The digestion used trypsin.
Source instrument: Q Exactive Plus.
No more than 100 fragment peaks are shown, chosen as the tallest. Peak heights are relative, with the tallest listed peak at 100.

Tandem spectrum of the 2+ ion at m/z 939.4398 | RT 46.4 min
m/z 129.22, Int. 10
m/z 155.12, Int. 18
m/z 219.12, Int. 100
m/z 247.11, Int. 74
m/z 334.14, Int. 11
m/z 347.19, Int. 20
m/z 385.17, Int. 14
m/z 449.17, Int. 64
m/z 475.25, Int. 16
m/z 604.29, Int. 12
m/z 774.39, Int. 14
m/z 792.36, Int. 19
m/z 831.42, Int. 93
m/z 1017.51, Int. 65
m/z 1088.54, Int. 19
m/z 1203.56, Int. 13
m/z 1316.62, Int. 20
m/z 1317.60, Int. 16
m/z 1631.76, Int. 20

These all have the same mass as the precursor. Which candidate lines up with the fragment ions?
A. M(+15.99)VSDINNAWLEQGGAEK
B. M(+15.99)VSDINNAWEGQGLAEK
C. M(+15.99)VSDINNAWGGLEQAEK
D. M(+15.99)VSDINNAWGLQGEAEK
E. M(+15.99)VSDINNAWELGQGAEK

Option C.

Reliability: 99%
Assigned peaks: 219.12 is a(2) | 247.11 is b(2) | 334.14 is b(3) | 347.19 is y(3) | 385.17 is b(4)-CH4SO | 449.17 is b(4) | 475.25 is y(4) | 604.29 is y(5) | 774.39 is y(7) | 831.42 is y(8) | 1017.51 is y(9) | 1088.54 is y(10) | 1316.62 is y(12) | 1631.76 is y(15)